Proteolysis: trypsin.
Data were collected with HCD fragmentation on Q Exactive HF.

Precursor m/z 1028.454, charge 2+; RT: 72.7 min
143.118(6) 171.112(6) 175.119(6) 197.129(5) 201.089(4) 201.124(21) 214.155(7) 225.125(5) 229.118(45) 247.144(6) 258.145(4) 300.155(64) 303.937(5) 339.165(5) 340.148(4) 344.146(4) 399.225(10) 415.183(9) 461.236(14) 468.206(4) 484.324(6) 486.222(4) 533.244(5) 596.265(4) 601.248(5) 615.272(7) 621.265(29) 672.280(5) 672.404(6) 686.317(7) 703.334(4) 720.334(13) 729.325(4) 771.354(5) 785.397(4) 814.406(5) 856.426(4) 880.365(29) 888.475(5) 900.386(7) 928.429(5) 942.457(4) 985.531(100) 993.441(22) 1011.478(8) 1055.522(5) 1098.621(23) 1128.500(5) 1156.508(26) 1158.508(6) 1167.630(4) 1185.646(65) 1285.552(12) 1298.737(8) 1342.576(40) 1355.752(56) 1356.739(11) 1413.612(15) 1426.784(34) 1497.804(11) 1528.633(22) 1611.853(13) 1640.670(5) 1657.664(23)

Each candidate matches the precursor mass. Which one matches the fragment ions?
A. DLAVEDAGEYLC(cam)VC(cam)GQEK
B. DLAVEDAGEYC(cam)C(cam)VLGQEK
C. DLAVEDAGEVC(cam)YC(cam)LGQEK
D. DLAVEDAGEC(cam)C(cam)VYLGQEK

A
Tally of matched b and y ions: 16 for A, 13 for B, 12 for C and 12 for D.

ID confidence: very strong
Peak identities: int(AV-CO) at 143.12 | int(AV) at 171.11 | a2 at 201.12 | b2 at 229.12 | y2-H2O at 258.15 | b3 at 300.16 | int(VED) at 344.15 | b4 at 399.23 | int(AVED) at 415.18 | y4 at 461.24 | y5 at 621.27 | y6 at 720.33 | b8 at 771.35 | y7 at 880.37 | b9 at 900.39 | y8 at 993.44 | y9 at 1156.51 | y10 at 1285.55 | y11 at 1342.58 | y12 at 1413.61 | y13 at 1528.63 | y14-NH3 at 1640.67 | y14 at 1657.66